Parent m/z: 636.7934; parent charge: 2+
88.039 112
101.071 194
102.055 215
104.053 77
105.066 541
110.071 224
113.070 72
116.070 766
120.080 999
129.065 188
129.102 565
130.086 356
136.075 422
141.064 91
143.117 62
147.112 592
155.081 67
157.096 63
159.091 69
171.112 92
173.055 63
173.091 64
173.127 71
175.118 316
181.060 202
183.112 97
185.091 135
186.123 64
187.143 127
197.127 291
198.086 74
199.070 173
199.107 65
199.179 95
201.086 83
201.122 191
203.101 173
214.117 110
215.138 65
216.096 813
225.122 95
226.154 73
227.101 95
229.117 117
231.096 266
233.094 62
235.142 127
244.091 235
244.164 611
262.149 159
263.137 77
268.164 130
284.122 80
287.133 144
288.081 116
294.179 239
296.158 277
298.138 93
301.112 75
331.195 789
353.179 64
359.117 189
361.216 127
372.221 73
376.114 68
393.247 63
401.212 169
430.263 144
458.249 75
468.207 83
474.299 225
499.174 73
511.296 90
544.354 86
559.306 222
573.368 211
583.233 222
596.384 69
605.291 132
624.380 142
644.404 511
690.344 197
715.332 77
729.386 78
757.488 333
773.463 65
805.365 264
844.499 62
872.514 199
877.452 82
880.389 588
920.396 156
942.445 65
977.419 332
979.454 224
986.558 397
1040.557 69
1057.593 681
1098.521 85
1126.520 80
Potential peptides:
* (pyro)-QLAGDDMEVSPK, probability 99%
PTMs: cyclisation to pyroglutamate on the N-terminus
Molecular formula: C53H85N13O21S
Calculated monoisotopic mass: 1271.5704 Da
Intensity explained: 33%
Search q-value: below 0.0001
Species: Sparus aurata
Precursor neutral mass: 1271.572 Da
Stretches of unproven order: Q1-L2
Annotation: 331.195 y3; 244.164 y2; 147.112 y1; 129.102 y1-H2O; 130.086 y1-NH3; 977.419 y9; 197.127 a2; 296.158 b3; 805.365 y7; 244.091 int(AGD); 583.233 b6; 559.306 y5; 102.055 imm E; 690.344 y6; 101.071 imm Q; 359.117 int(AGDD); 920.396 y8; 430.263 y4; 268.164 a3; 288.081 int(GDD); 88.039 imm D; 225.122 b2; 468.207 b5; 104.053 imm M; 226.154 y2-H2O; 376.114 int(DME); 353.179 b4

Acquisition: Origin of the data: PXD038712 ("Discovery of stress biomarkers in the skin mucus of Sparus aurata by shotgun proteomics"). The sample analysed here came from Sparus aurata. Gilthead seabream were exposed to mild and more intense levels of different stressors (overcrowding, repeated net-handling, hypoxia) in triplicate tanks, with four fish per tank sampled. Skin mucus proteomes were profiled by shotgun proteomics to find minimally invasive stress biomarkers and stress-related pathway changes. Conditions of this sample: material: skin mucus; treatment: repeated net-handling. Digested with trypsin. Measured on Q Exactive.